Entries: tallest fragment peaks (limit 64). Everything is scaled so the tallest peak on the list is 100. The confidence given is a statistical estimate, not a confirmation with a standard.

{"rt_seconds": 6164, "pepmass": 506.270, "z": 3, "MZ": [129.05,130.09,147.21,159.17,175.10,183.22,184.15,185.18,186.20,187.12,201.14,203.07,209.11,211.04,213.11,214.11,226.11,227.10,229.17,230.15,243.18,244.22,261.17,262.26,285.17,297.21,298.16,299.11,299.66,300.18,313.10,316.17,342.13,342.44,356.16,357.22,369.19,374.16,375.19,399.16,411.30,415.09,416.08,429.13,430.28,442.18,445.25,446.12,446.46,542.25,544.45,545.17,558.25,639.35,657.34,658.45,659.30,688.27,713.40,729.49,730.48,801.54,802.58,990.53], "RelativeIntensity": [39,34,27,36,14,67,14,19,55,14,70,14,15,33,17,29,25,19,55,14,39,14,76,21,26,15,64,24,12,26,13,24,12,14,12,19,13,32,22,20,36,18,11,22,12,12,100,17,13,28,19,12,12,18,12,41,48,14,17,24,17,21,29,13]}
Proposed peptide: VESVLEMANVALNK 99%
Explained intensity: 40% | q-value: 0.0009 | Source protein: Serine hydroxymethyltransferase (AB1Y20_017475, A0AB34JP43) | Taxon: Prymnesium parvum | Order not fixed by the main ion series: V1-E2, V4-E6
Assignments:
| m/z | ion |
|---|---|
| 147.21 | y1 |
| 261.17 | y2 |
| 374.16 | y3 |
| 445.25 | y4 |
| 544.45 | y5 |
| 658.45 | y6 |
| 729.49 | y7 |
| 229.17 | b2 |
| 316.17 | b3 |
| 657.34 | b6 |
| 129.05 | y1-H2O |
| 243.18 | y2-H2O |
| 357.22 | y3-NH3 |
| 298.16 | b3-H2O |
| 639.35 | b6-H2O |
| 201.14 | a2 |
| 446.12 | y4 isotope |

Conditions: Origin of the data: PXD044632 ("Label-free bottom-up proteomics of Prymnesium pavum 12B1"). The sample was sourced from Prymnesium parvum. Recorded for this sample: strain: 12B1; material: lyophilized cell pellet; extract: tryptic peptides (urea/SDS lysate). The peptides result from digestion with trypsin. Acquisition details: instrument Orbitrap Fusion, fragmentation HCD. Fragment masses are of low resolution, good to about 0.5 m/z.